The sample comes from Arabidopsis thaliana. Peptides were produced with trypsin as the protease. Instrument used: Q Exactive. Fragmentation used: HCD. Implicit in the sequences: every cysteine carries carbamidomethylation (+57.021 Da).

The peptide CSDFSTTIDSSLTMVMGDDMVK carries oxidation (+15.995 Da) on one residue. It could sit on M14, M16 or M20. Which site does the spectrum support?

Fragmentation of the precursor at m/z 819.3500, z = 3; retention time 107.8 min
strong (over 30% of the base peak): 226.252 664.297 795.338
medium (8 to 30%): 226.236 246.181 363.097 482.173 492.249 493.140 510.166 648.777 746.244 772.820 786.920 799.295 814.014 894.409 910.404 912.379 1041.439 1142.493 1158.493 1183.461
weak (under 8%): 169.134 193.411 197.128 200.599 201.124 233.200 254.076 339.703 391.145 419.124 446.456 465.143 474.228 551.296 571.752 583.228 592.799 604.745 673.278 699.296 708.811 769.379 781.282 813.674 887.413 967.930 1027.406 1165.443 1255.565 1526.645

The assignment to M14 agrees with y7+ at 795.338 and y8+ at 894.409, while the assignment to M16 does not. y6+ at 664.297, y7+ at 795.338 and y8+ at 894.409 can be explained by M14 but not by M20. The modified residue is M14: CSDFSTTIDSSLTM[+15.9949]VMGDDMVK.

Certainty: very strong, 99%
Fragment ions:
- 664.297: y6+
- 795.338: y7+
- 1142.493: y10+
- 1041.439: y9+
- 894.409: y8+
- 363.097: b3+
- 799.295: b7+
- 1183.461: b11-H2O+
- 492.249: y4+
- 246.181: y2+
- 482.173: a4+
- 510.166: b4+
- 814.014: precursor-NH3+++ iso1
- 912.379: b8+
- 571.752: y10++
- 1255.565: y11+
- 781.282: b7-H2O+
- 1027.406: b9+
- 201.124: int SL
- 419.124: int MGDD
- 1526.645: y14-H2O+
- 813.674: precursor-NH3+++